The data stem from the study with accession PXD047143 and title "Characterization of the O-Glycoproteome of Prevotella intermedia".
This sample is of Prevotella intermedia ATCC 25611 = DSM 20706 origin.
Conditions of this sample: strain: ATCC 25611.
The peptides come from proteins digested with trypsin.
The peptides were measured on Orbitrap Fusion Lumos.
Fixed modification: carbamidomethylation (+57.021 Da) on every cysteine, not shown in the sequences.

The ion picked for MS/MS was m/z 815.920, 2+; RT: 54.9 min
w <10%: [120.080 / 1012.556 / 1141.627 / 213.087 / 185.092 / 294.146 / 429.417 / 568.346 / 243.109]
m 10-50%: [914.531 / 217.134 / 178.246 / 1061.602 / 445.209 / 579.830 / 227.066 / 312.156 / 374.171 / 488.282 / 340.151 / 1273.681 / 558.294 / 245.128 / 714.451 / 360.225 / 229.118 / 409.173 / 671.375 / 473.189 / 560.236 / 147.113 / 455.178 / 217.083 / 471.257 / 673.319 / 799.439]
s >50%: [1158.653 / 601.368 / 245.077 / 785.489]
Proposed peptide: EDIDPFEAIIQNVK (confident, 99%)
Modifications: none
Calculated monoisotopic mass: 1629.8250 Da
Backbone bonds with an ion: 11 of 13
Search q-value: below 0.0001
Precursor neutral mass: 1629.825 Da
Residues whose order the peaks leave open: E1-D2, N12-V13
What each peak is: imm F = 120.080, y1 = 147.113, internal-DP-CO = 185.092, internal-DP = 213.087, a2 = 217.083, internal-PF-CO = 217.134, b2-H2O = 227.066, internal-DI = 229.118, internal-QN = 243.109, b2 = 245.077, internal-PF = 245.128, b3-H2O = 340.151, y3 = 360.225, internal-PFE = 374.171, internal-PFEA = 445.209, b4-H2O = 455.178, y4-NH3 = 471.257, b4 = 473.189, y4 = 488.282, internal-PFEAI = 558.294, y10^2 = 579.830, y5 = 601.368, internal-PFEAII = 671.375, y6 = 714.451, y7 = 785.489, y8 = 914.531, y9 = 1061.602, y10-NH3 = 1141.627, y10 = 1158.653, y11 = 1273.681